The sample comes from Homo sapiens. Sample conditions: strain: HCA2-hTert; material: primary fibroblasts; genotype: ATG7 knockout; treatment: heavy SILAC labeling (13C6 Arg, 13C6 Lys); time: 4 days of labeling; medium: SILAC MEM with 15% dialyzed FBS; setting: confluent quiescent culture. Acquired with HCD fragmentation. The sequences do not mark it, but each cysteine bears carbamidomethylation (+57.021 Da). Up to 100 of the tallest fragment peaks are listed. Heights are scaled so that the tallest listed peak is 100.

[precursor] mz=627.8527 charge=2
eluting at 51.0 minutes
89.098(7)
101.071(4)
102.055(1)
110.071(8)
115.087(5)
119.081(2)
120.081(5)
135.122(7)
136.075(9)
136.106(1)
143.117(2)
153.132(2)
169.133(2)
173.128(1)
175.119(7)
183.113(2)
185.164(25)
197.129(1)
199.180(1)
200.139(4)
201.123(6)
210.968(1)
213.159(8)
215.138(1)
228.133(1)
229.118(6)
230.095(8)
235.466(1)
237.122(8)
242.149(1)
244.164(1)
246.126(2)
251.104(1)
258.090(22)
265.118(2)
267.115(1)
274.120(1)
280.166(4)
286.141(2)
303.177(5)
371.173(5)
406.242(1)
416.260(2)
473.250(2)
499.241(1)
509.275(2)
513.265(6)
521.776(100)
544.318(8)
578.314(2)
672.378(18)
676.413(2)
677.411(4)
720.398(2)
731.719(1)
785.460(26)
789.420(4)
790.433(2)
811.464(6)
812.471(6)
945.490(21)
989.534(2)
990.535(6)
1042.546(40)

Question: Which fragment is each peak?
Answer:
y1 +R 175.119
y2 +Q 303.177
y3 +I 416.260
y4 +Q 544.318
y5 +Q 672.378
y6 +I 785.460
y7 +C 945.490
y7++ 473.250
y8 +P 1042.546
y8++ 521.776
y9++ +L 578.314
b2 +VL 213.159
y8-NH3++ 513.265
a2 185.164
internal-PC-CO 230.095
internal-IQ 242.149
internal-CI-CO 246.126
internal-PC 258.090
internal-CI 274.120
internal-LPC 371.173
Imm-Q 101.071

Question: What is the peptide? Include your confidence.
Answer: VLPCIQQIQR
Est. probability: 99%